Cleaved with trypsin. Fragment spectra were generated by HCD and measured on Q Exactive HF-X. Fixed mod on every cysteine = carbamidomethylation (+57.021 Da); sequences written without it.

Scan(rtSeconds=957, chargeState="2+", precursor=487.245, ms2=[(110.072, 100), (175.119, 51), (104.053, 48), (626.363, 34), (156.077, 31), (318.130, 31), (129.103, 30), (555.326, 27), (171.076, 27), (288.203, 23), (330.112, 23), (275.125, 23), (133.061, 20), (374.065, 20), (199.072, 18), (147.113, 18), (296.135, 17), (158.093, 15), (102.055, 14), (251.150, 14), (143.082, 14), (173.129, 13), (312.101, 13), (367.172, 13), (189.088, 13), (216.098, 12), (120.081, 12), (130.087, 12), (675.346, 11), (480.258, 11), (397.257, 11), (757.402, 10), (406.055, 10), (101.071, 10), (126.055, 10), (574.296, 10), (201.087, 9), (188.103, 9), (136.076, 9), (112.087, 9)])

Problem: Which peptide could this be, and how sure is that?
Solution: ESMASAHIK
ID confidence: secure

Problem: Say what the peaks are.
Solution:
- y1 +K, 147.11
- y3 +HI, 397.26
- y5 +SA, 555.33
- y6 +A, 626.36
- y7 +M, 757.40
- y1-18, 129.10
- y1-17, 130.09
- b2-18, 199.07
- b3-18, 330.11
- a1, 102.06
- a2, 189.09
- int(HI), 251.15
- int(SAH), 296.14
- int(ASAH), 367.17
- imm. M, 104.05
- imm. H, 110.07

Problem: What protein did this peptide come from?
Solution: Protein ABCI7, chloroplastic (ABCI7, Q9LQK7), residues 277 to 285; number of other genes with the same peptide: 2.

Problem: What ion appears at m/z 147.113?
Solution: m/z 147.113 is identified as y1, representing the last residue (K), charge 1+.